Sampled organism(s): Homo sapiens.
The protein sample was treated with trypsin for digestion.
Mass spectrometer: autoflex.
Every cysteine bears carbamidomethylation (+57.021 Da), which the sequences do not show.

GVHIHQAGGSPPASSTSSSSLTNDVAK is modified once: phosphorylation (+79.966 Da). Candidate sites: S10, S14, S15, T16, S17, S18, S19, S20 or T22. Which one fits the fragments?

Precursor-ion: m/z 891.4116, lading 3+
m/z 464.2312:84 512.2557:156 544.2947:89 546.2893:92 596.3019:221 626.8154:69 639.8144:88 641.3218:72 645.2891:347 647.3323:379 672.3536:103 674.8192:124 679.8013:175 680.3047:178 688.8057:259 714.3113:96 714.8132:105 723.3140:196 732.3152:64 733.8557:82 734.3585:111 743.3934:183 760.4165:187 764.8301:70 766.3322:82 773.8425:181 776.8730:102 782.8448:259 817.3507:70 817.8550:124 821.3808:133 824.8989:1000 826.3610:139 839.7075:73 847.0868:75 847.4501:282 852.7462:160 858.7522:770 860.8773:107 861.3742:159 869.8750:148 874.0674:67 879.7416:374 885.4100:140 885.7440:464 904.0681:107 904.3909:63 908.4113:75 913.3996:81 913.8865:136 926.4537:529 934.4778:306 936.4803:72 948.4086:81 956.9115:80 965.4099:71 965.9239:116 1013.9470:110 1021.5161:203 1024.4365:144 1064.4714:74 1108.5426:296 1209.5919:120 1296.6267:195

Site assignment: S10 (GVHIHQAGGS(ph)PPASSTSSSSLTNDVAK). The fragment evidence, b13^2 at 645.2891, y17^2 at 824.8989 and b10 at 1024.4365, agrees with S10 but not with S14. b13^2 at 645.2891, y17^2 at 824.8989 and b10 at 1024.4365: consistent with S10, not with S15. Placement on S10 fits y17^2 at 824.8989 and b10 at 1024.4365; placement on T16 does not.

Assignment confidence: secure
Annotation: 512.2557 is b11-H3PO4^2, 544.2947 is b5, 546.2893 is y5, 596.3019 is b13-H3PO4^2, 639.8144 is b14-H3PO4^2, 645.2891 is b13^2, 647.3323 is y6, 672.3536 is b6, 679.8013 is b14-H2O^2, 680.3047 is b14-H2O^2 iso1, 688.8057 is b14^2, 723.3140 is b15-H2O^2, 732.3152 is b15^2, 733.8557 is b16-H3PO4^2, 734.3585 is b16-H3PO4^2 iso1, 743.3934 is b7, 760.4165 is y7, 773.8425 is b16-H2O^2, 782.8448 is b16^2, 817.3507 is b17-H2O^2, 817.8550 is b17-NH3^2, 824.8989 is y17^2, 826.3610 is b17^2, 847.4501 is y8, 858.7522 is p-H3PO4^3, 860.8773 is b18-H2O^2, 861.3742 is b18-NH3^2, 869.8750 is b18^2, 885.4100 is p-H2O^3, 885.7440 is p-NH3^3, 904.3909 is b19-H2O^2, 908.4113 is y18^2, 913.3996 is b19^2, 926.4537 is b10-H3PO4, 934.4778 is y9, 948.4086 is b20-NH3^2, 956.9115 is b20^2, 965.4099 is y20^2, 1021.5161 is y10, 1024.4365 is b10, 1108.5426 is y11, 1209.5919 is y12, 1296.6267 is y13